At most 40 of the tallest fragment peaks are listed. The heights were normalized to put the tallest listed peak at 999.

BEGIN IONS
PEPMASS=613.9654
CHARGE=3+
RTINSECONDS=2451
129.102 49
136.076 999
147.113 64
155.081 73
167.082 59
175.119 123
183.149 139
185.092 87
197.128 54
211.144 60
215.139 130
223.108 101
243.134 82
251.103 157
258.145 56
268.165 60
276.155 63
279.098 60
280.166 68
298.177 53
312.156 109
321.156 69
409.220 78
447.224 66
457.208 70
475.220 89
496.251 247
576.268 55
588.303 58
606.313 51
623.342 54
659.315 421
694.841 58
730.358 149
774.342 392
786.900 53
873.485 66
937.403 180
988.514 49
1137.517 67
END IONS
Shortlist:
* ELSYLPSLYDYSAYR, 99%
Theoretical neutral mass: 1838.8727 Da
Precursor mass error: +0.9 ppm
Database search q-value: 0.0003
Measured neutral mass: 1838.874 Da
Residues the ladder does not order: E1-L2, S3-L5, S7-L8, A13-Y14
Fragment annotation: 175.119 [y1], 409.220 [y3], 496.251 [y4], 659.315 [y5], 774.342 [y6], 937.403 [y7], 1137.517 [y9], 243.134 [b2], 606.313 [b5], 321.156 [y2-NH3], 312.156 [b3-H2O], 475.220 [b4-H2O], 588.303 [b5-H2O], 215.139 [a2], 167.082 [int PS-H2O], 183.149 [int LP-CO], 185.092 [int PS], 211.144 [int LP], 223.108 [int SY-CO], 251.103 [int SY], 279.098 [int YD], 280.166 [int LPS-H2O], 298.177 [int LPS], 576.268 [int PSLYD], 136.076 [Y immonium]

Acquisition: The enzyme used for digestion was trypsin. MS/MS acquired on Q Exactive.